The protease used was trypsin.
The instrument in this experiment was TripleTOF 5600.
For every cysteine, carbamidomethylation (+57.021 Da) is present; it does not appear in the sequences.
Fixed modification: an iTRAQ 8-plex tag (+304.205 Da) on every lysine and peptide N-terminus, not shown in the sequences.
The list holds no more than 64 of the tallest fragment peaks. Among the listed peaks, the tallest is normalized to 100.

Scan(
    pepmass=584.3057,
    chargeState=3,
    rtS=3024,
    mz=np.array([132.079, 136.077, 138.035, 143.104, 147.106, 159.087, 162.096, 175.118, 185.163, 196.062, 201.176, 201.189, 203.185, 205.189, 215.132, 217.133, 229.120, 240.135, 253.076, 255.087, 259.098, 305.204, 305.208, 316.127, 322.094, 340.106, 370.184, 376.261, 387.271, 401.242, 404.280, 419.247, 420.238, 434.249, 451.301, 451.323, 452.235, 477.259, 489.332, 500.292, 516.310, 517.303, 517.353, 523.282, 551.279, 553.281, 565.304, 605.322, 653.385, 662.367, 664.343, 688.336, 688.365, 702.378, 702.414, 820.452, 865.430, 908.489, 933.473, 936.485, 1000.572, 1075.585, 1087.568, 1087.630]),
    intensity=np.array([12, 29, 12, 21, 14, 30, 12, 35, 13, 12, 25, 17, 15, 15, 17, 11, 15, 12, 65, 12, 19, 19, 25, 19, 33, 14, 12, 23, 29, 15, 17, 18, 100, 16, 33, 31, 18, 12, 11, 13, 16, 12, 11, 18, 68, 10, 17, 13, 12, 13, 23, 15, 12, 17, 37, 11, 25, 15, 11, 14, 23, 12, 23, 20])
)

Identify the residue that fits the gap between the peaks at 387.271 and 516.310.
Spacing 129.039 -> glutamate (E), residue mass 129.043.

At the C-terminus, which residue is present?
Arginine, written R.

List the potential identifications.
DMISGGALWELVR - 0.99

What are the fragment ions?
y1 at 175.118, intact tag at 305.208, y3 at 387.271, b1 at 420.238, y4 at 516.310, a2 at 523.282, b2 at 551.279, b3 at 664.343, y5 at 702.378, b6 at 865.430, b7 at 936.485, y9 at 1000.572, y10 at 1087.568

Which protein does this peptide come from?
Kinesin-like protein (Ahy_A02g005324, A0A445E699), residues 851 to 863 (not unique: other genes encoding it, 3).

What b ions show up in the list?
b1, b2, b3, b6 and b7.

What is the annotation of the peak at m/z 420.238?
The ion observed at m/z 420.238 is b1. It represents the first residue (D), charge 1+.

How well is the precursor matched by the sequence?
The theoretical m/z is 584.3203, which gives an error of -25.0 ppm.